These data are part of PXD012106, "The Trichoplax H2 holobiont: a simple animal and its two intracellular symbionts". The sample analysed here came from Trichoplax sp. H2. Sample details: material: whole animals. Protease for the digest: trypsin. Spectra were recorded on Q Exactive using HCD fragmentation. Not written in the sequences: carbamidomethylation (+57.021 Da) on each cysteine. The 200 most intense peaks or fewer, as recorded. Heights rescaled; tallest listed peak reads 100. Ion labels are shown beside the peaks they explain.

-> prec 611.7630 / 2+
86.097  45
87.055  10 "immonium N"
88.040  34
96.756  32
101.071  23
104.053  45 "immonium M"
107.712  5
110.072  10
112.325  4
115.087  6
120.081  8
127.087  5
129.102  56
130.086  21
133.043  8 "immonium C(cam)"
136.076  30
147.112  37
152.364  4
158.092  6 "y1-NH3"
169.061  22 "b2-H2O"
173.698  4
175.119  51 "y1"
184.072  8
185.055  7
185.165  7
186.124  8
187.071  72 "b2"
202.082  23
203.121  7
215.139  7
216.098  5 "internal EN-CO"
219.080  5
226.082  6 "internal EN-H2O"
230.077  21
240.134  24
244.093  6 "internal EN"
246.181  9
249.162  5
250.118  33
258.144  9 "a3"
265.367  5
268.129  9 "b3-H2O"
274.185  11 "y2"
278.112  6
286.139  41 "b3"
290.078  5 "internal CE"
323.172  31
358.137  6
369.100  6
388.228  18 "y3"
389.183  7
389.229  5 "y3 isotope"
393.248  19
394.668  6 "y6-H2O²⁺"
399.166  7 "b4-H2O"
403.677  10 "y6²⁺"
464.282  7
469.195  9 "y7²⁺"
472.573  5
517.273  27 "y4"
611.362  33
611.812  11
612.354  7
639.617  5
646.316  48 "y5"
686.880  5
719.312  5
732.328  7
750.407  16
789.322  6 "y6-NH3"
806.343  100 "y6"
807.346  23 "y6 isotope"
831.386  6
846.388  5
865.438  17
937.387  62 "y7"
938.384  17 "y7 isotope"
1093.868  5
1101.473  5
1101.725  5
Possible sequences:
#1 EGVMCEENVR, probability 0.99
Calculated mass: 1221.5118 Da
Precursor error: -0.3 ppm
Explained intensity: 47%
Cleavages seen: 8 of 9
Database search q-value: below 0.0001
Protein match: Tr-type G domain-containing protein (TRIADDRAFT_37398, B3RSP1)
Position in protein: 659-668
Precursor neutral mass: 1221.511 Da